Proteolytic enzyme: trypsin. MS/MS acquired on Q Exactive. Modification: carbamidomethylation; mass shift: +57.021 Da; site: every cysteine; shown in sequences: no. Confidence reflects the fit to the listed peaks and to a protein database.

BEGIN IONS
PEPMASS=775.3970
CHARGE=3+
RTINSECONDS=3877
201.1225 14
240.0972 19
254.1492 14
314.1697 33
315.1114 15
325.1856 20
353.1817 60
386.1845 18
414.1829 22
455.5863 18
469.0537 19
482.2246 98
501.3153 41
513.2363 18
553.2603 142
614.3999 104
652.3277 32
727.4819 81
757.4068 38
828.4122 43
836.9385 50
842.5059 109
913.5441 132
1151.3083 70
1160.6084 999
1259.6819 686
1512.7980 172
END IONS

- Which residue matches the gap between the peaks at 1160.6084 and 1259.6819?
  gap=99.0735; residue=valine (V); residue mass=99.0684

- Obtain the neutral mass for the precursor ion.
  Subtract 1.00728 from the m/z and multiply the result by 3: 2323.169 Da.

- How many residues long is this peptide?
  It has 22 residues.

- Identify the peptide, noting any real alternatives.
    (pyro)-QQIEAVCPGVVSCADILALAAR (confidence 0.99)

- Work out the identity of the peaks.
  501.3153 [y5], 614.3999 [y6], 727.4819 [y7], 842.5059 [y8], 913.5441 [y9], 1160.6084 [y11], 1259.6819 [y12], 1512.7980 [y15], 836.9385 [y16^2], 240.0972 [b2], 353.1817 [b3], 482.2246 [b4], 553.2603 [b5], 652.3277 [b6], 828.4122 [y16-17^2], 325.1856 [a3], 254.1492 [int PGV], 314.1697 [int IEA], 315.1114 [int CPG], 414.1829 [int VCPG]

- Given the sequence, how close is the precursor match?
  +1.2 ppm, based on a calculated m/z of 775.3961.

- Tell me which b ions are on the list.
  b2, b3, b4, b5 and b6.